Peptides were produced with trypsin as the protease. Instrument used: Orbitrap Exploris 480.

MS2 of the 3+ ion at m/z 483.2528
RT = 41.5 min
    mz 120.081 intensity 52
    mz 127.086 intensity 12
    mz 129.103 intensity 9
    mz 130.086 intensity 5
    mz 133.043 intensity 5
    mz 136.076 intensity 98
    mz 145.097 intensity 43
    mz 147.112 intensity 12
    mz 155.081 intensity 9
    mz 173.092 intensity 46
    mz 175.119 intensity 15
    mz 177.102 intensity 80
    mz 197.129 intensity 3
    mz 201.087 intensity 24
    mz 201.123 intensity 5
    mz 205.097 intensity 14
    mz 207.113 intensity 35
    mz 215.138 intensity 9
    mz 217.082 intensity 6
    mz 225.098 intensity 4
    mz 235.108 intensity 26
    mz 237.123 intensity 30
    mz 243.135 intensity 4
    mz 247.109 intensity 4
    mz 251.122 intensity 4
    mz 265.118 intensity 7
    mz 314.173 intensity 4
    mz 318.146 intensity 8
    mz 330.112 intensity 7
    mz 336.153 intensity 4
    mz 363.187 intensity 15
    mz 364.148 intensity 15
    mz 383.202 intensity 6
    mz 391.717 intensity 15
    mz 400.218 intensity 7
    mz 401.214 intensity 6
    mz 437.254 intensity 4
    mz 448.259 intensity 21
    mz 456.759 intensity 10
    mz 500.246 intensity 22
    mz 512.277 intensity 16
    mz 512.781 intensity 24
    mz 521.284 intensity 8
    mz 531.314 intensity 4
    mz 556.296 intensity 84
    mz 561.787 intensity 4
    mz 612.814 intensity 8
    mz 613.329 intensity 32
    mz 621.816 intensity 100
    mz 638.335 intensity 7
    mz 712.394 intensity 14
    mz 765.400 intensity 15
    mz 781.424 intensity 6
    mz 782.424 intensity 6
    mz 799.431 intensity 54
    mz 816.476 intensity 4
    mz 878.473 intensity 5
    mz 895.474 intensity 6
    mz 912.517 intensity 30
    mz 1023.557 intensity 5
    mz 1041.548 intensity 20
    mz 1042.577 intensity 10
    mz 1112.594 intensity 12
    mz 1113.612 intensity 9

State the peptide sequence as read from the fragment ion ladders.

The neutral mass calculated from the precursor m/z 483.2528 and charge 3+ is 1446.737 Da.

y ladder, starting at 19.018 for water plus a proton, read from the C-terminus:
y1 147.112: +128.094 = K
y3 363.187: +216.075 = perhaps D + T, or E + S (order unknown)
y4 500.246: +137.059 = H
y5 613.329: +113.083 = L/I
y6 712.394: +99.065 = V
y7 799.431: +87.037 = S
y8 912.517: +113.086 = L/I
y9 1041.548: +129.031 = E
y10 1112.594: +71.046 = A
MH+ exceeds the last y ion by 335.15, corresponding to an unresolved gap

b series from the N-terminal end, starting value H+ (1.007):
b2 173.092: +172.085 = perhaps A + T (order unknown)
b3 336.153: +163.061 = Y

The steps fix [172.085]YAELSVLH[216.075]K, where a mass stands for residues that they leave open. Leu and Ile weigh the same, so both are written L.

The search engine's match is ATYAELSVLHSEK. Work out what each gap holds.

172.085: AT, 172.085 by calculation
216.075: SE, 216.075 by calculation
The whole peptide comes to 1446.735 Da, against 1446.737 measured.

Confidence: 99%
Peak identities: 129.103 [y1-H2O], 130.086 [y1-NH3], 136.076 [Imm-Y], 145.097 [a2], 147.112 [y1], 155.081 [b2-H2O], 173.092 [b2], 201.087 [AE internal], 201.123 [LS internal], 207.113 [YA-CO internal], 215.138 [EL-CO internal], 217.082 [SE internal], 225.098 [HS internal], 235.108 [YA internal], 237.123 [TY-CO internal], 243.135 [EL internal], 247.109 [TY-H2O internal], 265.118 [TY internal], 314.173 [AEL internal], 318.146 [b3-H2O], 336.153 [b3], 363.187 [y3], 364.148 [YAE internal], 400.218 [y7++], 456.759 [y8++], 500.246 [y4], 512.277 [y9-H2O++], 521.284 [y9++], 613.329 [y5], 638.335 [y11++], 712.394 [y6], 781.424 [y7-H2O], 799.431 [y7], 912.517 [y8], 1023.557 [y9-H2O], 1041.548 [y9], 1112.594 [y10]